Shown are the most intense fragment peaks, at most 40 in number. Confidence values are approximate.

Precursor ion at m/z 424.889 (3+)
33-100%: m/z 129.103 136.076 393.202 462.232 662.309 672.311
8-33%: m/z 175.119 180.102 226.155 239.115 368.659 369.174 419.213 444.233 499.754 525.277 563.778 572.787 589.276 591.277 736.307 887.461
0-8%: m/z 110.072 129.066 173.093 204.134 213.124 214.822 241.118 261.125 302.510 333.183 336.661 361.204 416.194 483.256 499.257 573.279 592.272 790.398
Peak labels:
y1: 175.119
y4: 462.232
y5: 591.277
y6: 662.309
y7: 790.398
y8: 887.461
y8²⁺: 444.233
y10²⁺: 572.787
b4: 483.256
y9-H2O²⁺: 499.257
y9-NH3²⁺: 499.754
y10-H2O²⁺: 563.778
b2-NH3: 241.118
b3-NH3: 369.174
b6-NH3²⁺: 333.183
p-NH3³⁺: 419.213
Peptide: KEQPKAEGTER (prob. 99%)
Molecular formula: C52H89N17O20; Theoretical neutral mass: 1271.6470 Da; Cleavages seen: 7 of 10; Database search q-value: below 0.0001; Protein: SHSP domain-containing protein (100118132, A0A7M7G6A0); Taxon: Nasonia vitripennis; Residues the ladder does not order: E2-Q3, G8-E10

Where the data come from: The sample was obtained from Nasonia vitripennis. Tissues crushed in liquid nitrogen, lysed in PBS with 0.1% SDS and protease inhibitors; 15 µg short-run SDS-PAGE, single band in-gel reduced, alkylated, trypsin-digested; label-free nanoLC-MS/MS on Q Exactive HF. Digestion enzyme: trypsin. Spectra were acquired on Q Exactive HF.